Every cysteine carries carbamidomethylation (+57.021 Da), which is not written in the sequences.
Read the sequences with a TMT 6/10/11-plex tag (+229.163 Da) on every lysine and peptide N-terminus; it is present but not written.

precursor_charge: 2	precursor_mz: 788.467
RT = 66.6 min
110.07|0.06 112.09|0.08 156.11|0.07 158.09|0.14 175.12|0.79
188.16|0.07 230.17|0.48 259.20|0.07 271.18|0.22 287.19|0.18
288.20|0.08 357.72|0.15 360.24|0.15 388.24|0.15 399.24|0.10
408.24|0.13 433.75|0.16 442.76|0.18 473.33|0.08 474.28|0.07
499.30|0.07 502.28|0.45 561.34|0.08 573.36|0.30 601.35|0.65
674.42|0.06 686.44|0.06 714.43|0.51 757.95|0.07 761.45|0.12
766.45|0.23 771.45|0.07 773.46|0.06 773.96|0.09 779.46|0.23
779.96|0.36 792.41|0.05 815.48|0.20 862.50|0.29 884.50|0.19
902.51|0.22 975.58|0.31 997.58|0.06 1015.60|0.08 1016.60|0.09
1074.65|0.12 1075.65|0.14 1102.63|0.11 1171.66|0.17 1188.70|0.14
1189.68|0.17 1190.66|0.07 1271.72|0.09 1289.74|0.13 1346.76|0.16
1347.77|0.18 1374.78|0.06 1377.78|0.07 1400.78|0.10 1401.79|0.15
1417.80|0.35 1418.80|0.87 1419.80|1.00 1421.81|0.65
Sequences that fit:
1) GTNVITSLSSVLR (confidence 0.99)
PTMs: only the fixed ones
Formula: C65[13C]4H123N18[15N]O22
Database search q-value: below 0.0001
Organism: Mus musculus
Neutral mass: 1574.919 Da
Peaks accounted for:
ion	m/z
immonium R-NH3	112.09
y1-NH3	158.09
y1	175.12
intact tag	230.17
a1	259.20
y2-NH3	271.18
b1	287.19
y2	288.20
a2	360.24
b2	388.24
a3	474.28
b3	502.28
y5	561.34
a4	573.36
b4	601.35
y6	674.42
a5	686.44
b5	714.43
y7	761.45
parent-H2O++	779.46
parent-NH3++	779.96
b6	815.48
y8	862.50
b7-H2O	884.50
b7	902.51
y9	975.58
b8-H2O	997.58
b8	1015.60
b8 isotope	1016.60
y10	1074.65
y10 isotope	1075.65
b9	1102.63
b10-H2O	1171.66
y11	1188.70
y12	1289.74

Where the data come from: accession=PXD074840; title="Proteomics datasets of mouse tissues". The sample analysed here came from Mus musculus. Sample details: strain: C57BL/6N; sex: male and female mixed in TMT set. Proteins were subjected to digestion with trypsin. Fragmentation by HCD; spectra measured on Orbitrap Exploris 240.